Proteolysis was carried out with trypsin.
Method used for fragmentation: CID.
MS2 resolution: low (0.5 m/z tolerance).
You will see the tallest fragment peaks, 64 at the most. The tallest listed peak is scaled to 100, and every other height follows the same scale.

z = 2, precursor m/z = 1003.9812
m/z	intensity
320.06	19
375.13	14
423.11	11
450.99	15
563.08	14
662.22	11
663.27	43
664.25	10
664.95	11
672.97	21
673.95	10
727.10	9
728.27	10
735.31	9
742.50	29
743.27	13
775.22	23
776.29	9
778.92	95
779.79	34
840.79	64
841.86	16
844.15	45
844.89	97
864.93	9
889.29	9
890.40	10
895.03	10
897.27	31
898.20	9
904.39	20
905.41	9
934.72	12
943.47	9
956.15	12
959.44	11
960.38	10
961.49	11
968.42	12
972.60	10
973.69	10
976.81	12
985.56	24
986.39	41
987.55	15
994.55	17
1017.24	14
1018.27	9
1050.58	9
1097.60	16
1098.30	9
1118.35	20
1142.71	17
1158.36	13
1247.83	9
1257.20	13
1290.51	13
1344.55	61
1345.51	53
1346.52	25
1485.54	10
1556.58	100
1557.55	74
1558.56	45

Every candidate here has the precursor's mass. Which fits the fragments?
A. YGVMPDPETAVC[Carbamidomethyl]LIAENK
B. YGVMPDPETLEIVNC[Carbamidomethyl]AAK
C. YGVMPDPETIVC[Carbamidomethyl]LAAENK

Choice B, YGVMPDPETLEIVNC[Carbamidomethyl]AAK.

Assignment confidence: 99%
Assignments: y5 563.08; y6 662.22; y7 775.22; y8 904.39; y9 1017.24; y10 1118.35; y12 1344.55; y12++ 672.97; y14 1556.58; y14++ 778.92; y15++ 844.89; b3 320.06; b4 450.99; b6 663.27; b8 889.29; a4 423.11; b6 isotope 664.25; y7 isotope 776.29; y8 isotope 905.41; y9 isotope 1018.27; y14 isotope 1557.55